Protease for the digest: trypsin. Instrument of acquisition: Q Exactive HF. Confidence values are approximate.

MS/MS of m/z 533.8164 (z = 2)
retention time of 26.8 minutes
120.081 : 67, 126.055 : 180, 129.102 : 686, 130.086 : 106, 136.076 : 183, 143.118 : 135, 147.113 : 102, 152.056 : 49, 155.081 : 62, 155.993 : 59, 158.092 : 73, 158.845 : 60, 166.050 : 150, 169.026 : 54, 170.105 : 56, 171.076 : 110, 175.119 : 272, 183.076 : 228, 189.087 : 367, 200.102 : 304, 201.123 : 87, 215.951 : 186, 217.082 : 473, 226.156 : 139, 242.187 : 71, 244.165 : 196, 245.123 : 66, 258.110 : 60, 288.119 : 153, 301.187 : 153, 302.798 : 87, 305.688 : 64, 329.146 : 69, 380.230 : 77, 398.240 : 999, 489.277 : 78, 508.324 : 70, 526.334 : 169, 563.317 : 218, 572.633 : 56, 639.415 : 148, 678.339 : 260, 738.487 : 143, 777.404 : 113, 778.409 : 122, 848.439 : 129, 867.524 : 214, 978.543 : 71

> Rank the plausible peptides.
KLELGGAPGPK
ID confidence: 99%
Alternatives: none

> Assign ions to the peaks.
y1	147.113
y2	244.165
y3	301.187
y4	398.240
b2	242.187
y1-H2O	129.102
y1-NH3	130.086
y2-H2O	226.156
y4-H2O	380.230